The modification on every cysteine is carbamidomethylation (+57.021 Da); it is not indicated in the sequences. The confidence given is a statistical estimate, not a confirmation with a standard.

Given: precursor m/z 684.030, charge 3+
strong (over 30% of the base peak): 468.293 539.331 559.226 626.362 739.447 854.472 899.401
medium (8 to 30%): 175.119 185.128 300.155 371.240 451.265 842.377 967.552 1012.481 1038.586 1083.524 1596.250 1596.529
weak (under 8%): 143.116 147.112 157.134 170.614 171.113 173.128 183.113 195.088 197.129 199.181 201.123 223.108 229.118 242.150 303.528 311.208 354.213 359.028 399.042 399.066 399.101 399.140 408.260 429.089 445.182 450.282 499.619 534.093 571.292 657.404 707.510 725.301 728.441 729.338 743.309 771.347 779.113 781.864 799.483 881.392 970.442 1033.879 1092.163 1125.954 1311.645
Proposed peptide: SYGHNPSVGIALDLSAPPVR, 0.99
Chemical formula: C91H144N26O28
Calculated monoisotopic mass: 2049.0643 Da
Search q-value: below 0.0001
Source protein: Pyruvate kinase (A0A5K4EZZ9)
Stretches of unproven order: S1-H4, P6-S7, P18-V19
Fragment assignments: {"175.12": "y1", "371.24": "y3", "468.29": "y4", "539.33": "y5", "626.36": "y6", "739.45": "y7", "854.47": "y8", "967.55": "y9", "1038.59": "y10", "445.18": "b4", "559.23": "b5", "743.31": "b7", "842.38": "b8", "899.40": "b9", "1012.48": "b10", "1083.52": "b11", "1311.65": "b13", "354.21": "y3-NH3", "450.28": "y4-H2O", "451.27": "y4-NH3", "725.30": "b7-H2O", "881.39": "b9-H2O", "223.11": "a2", "143.12": "internal GI-CO", "157.13": "internal IA-CO", "171.11": "internal GI", "173.13": "internal LS-CO", "183.11": "internal LS-H2O", "185.13": "internal IA", "195.09": "internal GH", "197.13": "internal PV", "201.12": "internal LS", "229.12": "internal LD", "242.15": "internal GIA", "300.16": "internal ALD"}

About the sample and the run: The sample was sourced from Schistosoma mansoni. The sample: material: esophageal fragment; time: adult, 45 days after mouse infection. Enzymatic digestion was performed using trypsin.